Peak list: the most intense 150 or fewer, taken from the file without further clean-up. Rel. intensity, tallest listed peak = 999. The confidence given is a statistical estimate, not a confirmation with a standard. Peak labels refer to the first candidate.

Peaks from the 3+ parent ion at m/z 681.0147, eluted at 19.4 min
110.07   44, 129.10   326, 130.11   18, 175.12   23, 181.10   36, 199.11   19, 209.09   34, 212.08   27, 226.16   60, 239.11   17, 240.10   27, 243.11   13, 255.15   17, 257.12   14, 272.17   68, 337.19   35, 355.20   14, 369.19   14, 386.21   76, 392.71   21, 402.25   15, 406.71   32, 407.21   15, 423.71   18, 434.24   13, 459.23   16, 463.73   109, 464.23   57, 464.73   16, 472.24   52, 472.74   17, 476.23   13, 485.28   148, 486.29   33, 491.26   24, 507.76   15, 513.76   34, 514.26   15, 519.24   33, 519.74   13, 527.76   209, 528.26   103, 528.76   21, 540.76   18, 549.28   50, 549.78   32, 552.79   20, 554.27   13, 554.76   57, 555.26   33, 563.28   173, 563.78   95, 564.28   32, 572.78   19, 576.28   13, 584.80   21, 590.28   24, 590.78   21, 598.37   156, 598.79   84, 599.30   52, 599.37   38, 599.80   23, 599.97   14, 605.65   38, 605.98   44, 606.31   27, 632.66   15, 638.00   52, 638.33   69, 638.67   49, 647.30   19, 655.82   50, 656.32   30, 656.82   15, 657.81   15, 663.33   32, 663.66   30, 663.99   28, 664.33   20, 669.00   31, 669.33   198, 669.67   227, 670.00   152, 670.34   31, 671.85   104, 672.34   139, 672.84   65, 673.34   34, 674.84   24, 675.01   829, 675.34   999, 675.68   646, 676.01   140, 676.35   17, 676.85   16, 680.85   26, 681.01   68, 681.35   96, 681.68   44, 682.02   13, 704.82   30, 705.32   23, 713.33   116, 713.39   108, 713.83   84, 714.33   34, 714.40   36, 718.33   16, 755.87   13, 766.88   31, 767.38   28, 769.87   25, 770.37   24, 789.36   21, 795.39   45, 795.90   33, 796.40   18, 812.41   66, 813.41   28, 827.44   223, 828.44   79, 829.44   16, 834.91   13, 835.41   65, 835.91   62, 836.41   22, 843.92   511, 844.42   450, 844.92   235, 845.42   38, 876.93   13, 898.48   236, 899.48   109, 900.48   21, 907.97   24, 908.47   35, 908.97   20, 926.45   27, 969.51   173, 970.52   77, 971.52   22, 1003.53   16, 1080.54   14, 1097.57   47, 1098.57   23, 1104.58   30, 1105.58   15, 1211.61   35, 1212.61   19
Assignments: 175.12 (y_1+ +R), 272.17 (y_2+ +P), 386.21 (y_3+ +N), 485.28 (y_4+ +V), 598.37 (y_5+ +I), 713.39 (y_6+ +D), 827.44 (y_7+ +N), 898.48 (y_8+ +A), 969.51 (y_9+ +A), 1097.57 (y_10+ +Q), 1211.61 (y_11+ +N), 674.84 (y_12++ +H), 766.88 (y_14++ +PS), 795.39 (y_15++ +G), 843.92 (y_16++ +P), 907.97 (y_17++ +K), 605.65 (y_17+++), 638.00 (y_18+++ +P), 355.20 (b_3+ +EPK), 255.15 (y_2-NH3+), 369.19 (y_3-NH3+), 1080.54 (y_10-NH3+), 834.91 (y_16-H2O++), 835.41 (y_16-NH3++), 209.09 (b_2-H2O+), 337.19 (b_3-H2O+), 434.24 (b_4-H2O+), 491.26 (b_5-H2O+), 812.41 (b_8-H2O+), 406.71 (b_8-H2O++), 926.45 (b_9-H2O+), 463.73 (b_9-H2O++), 527.76 (b_10-H2O++), 563.28 (b_11-H2O++), 598.79 (b_12-H2O++), 655.82 (b_13-H2O++), 713.33 (b_14-H2O++), 769.87 (b_15-H2O++), 876.93 (b_17-NH3++), 199.11 (a_2+), 675.01 (precursor-H2O+++), 681.01 (precursor+++), 226.16 (PK internal), 243.11 (NQ internal), 257.12 (AAN internal), 476.23 (PGPSH internal), 110.07 (H immonium), 407.21 (b_8-H2O++ M+1), 464.23 (b_9-H2O++ M+1), 464.73 (b_9-H2O++ M+2), 486.29 (y_4+ M+1), 528.26 (b_10-H2O++ M+1), 528.76 (b_10-H2O++ M+2), 563.78 (b_11-H2O++ M+1), 564.28 (b_11-H2O++ M+2), 599.30 (b_12-H2O++ M+1), 599.37 (y_5+ M+1), 599.80 (b_12-H2O++ M+2), 605.98 (y_17+++ M+1), 606.31 (y_17+++ M+2), 638.33 (y_18+++ M+1), 638.67 (y_18+++ M+2), 656.32 (b_13-H2O++ M+1), 656.82 (b_13-H2O++ M+2), 675.34 (precursor-H2O+++ M+1), 675.68 (precursor-H2O+++ M+2), 676.01 (precursor-H2O+++ M+3), 681.35 (precursor+++ M+1), 681.68 (precursor+++ M+2), 682.02 (precursor+++ M+3), 713.83 (b_14-H2O++ M+1), 714.33 (b_14-H2O++ M+2), 714.40 (y_6+ M+1), 767.38 (y_14++ M+1), 770.37 (b_15-H2O++ M+1), 795.90 (y_15++ M+1), 796.40 (y_15++ M+2), 813.41 (b_8-H2O+ M+1), 828.44 (y_7+ M+1), 829.44 (y_7+ M+2), 835.91 (y_16-NH3++ M+1), 836.41 (y_16-NH3++ M+2), 844.42 (y_16++ M+1), 844.92 (y_16++ M+2), 845.42 (y_16++ M+3), 899.48 (y_8+ M+1), 900.48 (y_8+ M+2), 908.47 (y_17++ M+1), 908.97 (y_17++ M+2), 970.52 (y_9+ M+1), 971.52 (y_9+ M+2), 1098.57 (y_10+ M+1), 1212.61 (y_11+ M+1)
Rank 1: EPKPGPSHNQAANDIVNPR
Certainty: 0.99
Elemental formula: C86H137N29O29
Calculated monoisotopic mass: 2040.0137 Da
Precursor error: +4.2 ppm
Explained intensity: 78%
Bond coverage: 17 of 18
Organism: Homo sapiens
Neutral mass: 2040.022 Da

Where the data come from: The sample was obtained from Homo sapiens. The sample: strain: U2OS; material: cells; method: Q Exactive HF; fraction: F3. Protease: trypsin. The method of fragmentation was HCD.